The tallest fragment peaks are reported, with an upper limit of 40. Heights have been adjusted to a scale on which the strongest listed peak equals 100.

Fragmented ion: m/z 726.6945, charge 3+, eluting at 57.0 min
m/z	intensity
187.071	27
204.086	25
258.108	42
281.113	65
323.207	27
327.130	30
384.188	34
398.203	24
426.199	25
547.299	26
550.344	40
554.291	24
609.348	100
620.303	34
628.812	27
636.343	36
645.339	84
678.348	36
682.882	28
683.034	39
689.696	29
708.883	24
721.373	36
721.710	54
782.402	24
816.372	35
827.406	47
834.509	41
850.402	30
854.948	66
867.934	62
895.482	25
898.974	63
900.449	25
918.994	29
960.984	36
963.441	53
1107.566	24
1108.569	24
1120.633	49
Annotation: 258.108 -> b(3)+, 281.113 -> y(2)+, 327.130 -> b(4)-H2O+, 426.199 -> b(5)-H2O+, 547.299 -> int(PHNVV), 628.812 -> y(11)-NH3++, 827.406 -> y(7)+, 867.934 -> y(15)++, 960.984 -> y(17)++
Suggested sequence: AGESVTFVNNKGFPHNVVFD
Reliability: fairly confident, 90%
Calculated monoisotopic mass: 2177.0542 Da
Bond coverage: 4 of 19
Protein: Plastocyanin, chloroplastic (PETE, Q9SXW9)
Position in protein: 94-113
Organism: Physcomitrium patens
Precursor neutral mass: 2177.062 Da

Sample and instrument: Sample: Physcomitrium patens. Sample details: material: gametophore; extract: endogenous peptides. Protease treatment was omitted before the peptides were measured. Instrument: Q Exactive HF, HCD.